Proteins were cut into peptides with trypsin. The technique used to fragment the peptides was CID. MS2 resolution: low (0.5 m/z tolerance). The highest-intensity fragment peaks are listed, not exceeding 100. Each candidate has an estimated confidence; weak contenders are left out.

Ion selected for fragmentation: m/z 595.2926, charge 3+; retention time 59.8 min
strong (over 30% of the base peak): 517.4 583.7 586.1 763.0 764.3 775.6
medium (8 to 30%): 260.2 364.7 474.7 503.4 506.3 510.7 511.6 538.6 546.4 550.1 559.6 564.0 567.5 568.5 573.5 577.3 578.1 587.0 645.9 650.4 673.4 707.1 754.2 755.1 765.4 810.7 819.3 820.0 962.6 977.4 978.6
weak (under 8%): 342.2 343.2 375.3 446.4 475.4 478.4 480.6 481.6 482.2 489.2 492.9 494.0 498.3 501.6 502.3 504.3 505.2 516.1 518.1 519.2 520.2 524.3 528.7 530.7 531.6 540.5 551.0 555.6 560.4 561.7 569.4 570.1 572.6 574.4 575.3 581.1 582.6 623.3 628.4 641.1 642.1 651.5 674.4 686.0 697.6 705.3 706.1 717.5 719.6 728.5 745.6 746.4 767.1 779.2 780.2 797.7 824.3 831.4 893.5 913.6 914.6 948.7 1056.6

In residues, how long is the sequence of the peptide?
14 residues.

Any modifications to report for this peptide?
No.

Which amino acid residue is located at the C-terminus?
Lysine [K].

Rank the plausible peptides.
#1 FSHKLDYENFQDLK 99%

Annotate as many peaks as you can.
| m/z | ion |
|---|---|
| 260.2 | y2 |
| 375.3 | y3 |
| 503.4 | y4 |
| 650.4 | y5 |
| 893.5 | y7 |
| 1056.6 | y8 |
| 586.1 | y9^2 |
| 707.1 | y11^2 |
| 775.6 | y12^2 |
| 517.4 | y12^3 |
| 546.4 | y13^3 |
| 728.5 | b6 |
| 364.7 | b6^2 |
| 510.7 | b8^2 |
| 763.0 | b12^2 |
| 577.3 | y9-H2O^2 |
| 819.3 | y13^2 or b13^2 |